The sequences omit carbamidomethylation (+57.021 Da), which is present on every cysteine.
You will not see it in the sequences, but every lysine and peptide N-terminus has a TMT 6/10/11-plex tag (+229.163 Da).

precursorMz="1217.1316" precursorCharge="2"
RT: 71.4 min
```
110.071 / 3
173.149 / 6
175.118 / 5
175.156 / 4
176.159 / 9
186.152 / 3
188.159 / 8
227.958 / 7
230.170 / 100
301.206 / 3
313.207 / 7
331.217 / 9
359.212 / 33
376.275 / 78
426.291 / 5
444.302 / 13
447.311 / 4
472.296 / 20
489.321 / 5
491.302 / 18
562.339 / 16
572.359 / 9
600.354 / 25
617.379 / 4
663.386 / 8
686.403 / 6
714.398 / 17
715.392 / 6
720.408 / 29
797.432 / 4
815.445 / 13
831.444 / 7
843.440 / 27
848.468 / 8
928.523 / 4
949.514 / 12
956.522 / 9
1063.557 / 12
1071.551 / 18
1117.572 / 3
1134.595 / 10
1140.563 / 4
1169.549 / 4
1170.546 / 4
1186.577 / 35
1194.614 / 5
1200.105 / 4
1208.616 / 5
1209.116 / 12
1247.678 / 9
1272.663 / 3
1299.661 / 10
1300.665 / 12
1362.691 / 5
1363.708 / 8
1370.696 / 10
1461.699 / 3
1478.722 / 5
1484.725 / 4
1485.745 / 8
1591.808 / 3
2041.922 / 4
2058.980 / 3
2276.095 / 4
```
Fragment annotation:
* 376.275 = y_1 +K
* 491.302 = y_2 +D
* 562.339 = y_3 +A
* 663.386 = y_4 +T
* 720.408 = y_5 +G
* 848.468 = y_6 +Q
* 949.514 = y_7 +T
* 1063.557 = y_8 +N
* 1134.595 = y_9 +A
* 1247.678 = y_10 +L
* 359.212 = b_1 +T[+27.9949]
* 472.296 = b_2 +L
* 600.354 = b_3 +Q
* 714.398 = b_4 +N
* 843.440 = b_5 +E
* 956.522 = b_6 +L
* 1071.551 = b_7 +D
* 1186.577 = b_8 +D
* 1299.661 = b_9 +L
* 1370.696 = b_10 +A
* 831.444 = y_6-NH3
* 1117.572 = y_9-NH3
* 1169.549 = b_8-NH3
* 331.217 = a_1
* 444.302 = a_2
* 572.359 = a_3
* 686.403 = a_4
* 815.445 = a_5
* 928.523 = a_6
* 1208.616 = parent-NH3(2+)
* 230.170 = cleaved tag
* 1170.546 = b_8-NH3 M+1
* 1209.116 = parent-NH3(2+) M+1
* 1300.665 = b_9 M+1
Interpretation: T[+27.9949]LQNELDDLANTQGTADK
Probability: 30%
Alternatives: something else, probability 70%

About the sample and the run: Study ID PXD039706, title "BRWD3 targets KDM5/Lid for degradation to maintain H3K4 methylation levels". The sample was prepared from Drosophila melanogaster. Conditions of this sample: material: embryos; time: 18-24 h after egg laying; extract: anti-HA immunoprecipitation; mixed conditions: BRWD3-HA IP and Oregon-R control IP, 3 replicates each. Proteolysis was carried out with trypsin. How were the spectra acquired? On Orbitrap Fusion, using HCD.